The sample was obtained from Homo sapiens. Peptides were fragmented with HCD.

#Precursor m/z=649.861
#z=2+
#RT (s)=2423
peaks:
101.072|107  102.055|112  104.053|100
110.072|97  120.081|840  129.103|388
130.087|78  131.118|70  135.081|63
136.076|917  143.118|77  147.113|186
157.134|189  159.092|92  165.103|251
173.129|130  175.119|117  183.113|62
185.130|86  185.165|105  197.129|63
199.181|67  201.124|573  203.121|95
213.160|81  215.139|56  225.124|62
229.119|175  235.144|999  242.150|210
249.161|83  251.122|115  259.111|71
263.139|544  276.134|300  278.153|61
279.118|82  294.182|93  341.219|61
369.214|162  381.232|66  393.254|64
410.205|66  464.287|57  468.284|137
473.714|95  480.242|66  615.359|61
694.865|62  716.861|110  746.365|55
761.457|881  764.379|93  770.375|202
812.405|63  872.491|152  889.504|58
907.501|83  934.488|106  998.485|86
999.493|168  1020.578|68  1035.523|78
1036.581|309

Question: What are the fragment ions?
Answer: 101.072 imm Q, 120.081 imm F, 129.103 y1-18, 130.087 y1-17, 136.076 imm Y, 147.113 y1, 157.134 LA-28 internal, 173.129 SL-28 internal, 183.113 SL-18 internal, 185.130 LA internal, 201.124 SL internal, 235.144 a2, 263.139 b2, 276.134 FQ internal, 294.182 y2, 369.214 PSLA internal, 381.232 y7^2+, 393.254 y3, 410.205 b3, 464.287 y4, 468.284 PSLAV internal, 761.457 y7, 872.491 y8-17, 1036.581 y9

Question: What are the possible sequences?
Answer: YVFQPSLAVFK
Probability: 99%

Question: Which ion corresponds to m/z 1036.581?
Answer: m/z 1036.581 is assigned as y9, that is, the last 9 residues (FQPSLAVFK), charge 1+.